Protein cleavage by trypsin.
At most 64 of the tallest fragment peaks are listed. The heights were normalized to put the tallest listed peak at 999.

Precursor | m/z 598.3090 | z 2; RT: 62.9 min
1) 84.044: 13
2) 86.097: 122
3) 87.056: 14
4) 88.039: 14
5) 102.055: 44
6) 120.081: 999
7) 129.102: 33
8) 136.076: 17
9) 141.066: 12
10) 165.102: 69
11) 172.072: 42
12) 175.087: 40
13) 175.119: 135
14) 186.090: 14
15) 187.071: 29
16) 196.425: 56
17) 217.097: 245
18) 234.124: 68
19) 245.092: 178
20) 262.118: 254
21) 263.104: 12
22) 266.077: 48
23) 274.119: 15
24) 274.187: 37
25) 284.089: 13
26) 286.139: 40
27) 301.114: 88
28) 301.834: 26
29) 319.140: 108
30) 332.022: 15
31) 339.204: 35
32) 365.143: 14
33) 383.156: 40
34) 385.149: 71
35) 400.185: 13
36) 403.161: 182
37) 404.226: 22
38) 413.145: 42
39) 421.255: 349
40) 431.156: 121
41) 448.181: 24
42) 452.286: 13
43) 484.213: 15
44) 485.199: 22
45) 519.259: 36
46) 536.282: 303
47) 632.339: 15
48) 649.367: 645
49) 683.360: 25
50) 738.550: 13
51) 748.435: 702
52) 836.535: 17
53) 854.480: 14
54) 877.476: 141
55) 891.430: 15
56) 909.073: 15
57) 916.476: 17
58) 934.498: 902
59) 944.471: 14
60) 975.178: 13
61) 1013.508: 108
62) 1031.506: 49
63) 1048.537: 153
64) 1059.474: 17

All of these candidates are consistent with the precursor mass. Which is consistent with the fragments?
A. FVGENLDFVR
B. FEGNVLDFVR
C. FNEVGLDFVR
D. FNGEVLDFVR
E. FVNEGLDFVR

Candidate D.

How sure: very high
Labelled peaks: y1+ 175.12; y2+ 274.19; y3+ 421.26; y4+ 536.28; y5+ 649.37; y6+ 748.44; y7+ 877.48; y8+ 934.50; y9+ 1048.54; b2+ 262.12; b3+ 319.14; b4+ 448.18; y3-NH3+ 404.23; y4-NH3+ 519.26; y5-NH3+ 632.34; y9-NH3+ 1031.51; b2-NH3+ 245.09; b4-NH3+ 431.16; a2+ 234.12; int(NG) 172.07; int(GE) 187.07; int(DF) 263.10; int(GEV) 286.14; int(NGE) 301.11; int(NGEV) 400.19; imm E-H2O 84.04; imm L/I 86.10; imm N 87.06; imm D 88.04; imm E 102.06; imm F 120.08